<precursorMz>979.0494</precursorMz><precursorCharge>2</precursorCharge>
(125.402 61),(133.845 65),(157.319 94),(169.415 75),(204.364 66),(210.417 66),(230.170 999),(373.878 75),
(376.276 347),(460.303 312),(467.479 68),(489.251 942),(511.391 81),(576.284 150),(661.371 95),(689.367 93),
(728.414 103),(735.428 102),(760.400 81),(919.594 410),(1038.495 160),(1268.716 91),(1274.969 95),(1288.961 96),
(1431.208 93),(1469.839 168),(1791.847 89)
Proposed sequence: (+229.16)-GSDSIAYDK(+229.16)GEK(+229.16)
Probability correct: 99%
Alternatives: none
Error: +3.6 ppm | Share of listed intensity explained: 66% | Backbone bonds with an ion: 6 of 11 | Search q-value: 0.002 | Protein match: Alpha-adducin (Add1, Q9QYC0) | Measured neutral mass: 1956.084 Da | Stretches of unproven order: G1-D3, Y7-D8, K9-E11
Peaks accounted for:
230.17 whole tag
489.25 b3
919.59 y4
376.28 y1
1038.50 b8
576.28 b4
661.37 a5
689.37 b5
1268.72 y7
760.40 b6

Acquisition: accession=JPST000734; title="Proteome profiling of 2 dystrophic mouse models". This one is from Mus musculus. Sample conditions: strain: C57BL/6 background; material: tibialis anterior muscle; health: mixed: healthy and Duchenne muscular dystrophy models; time: 80 weeks of age; multiplexed genotypes: wild type, mdx, mdx52 (3 mice each); fraction: IEF fraction 53. Proteolysis was carried out with trypsin. MS/MS on Q Exactive, fragmentation by HCD.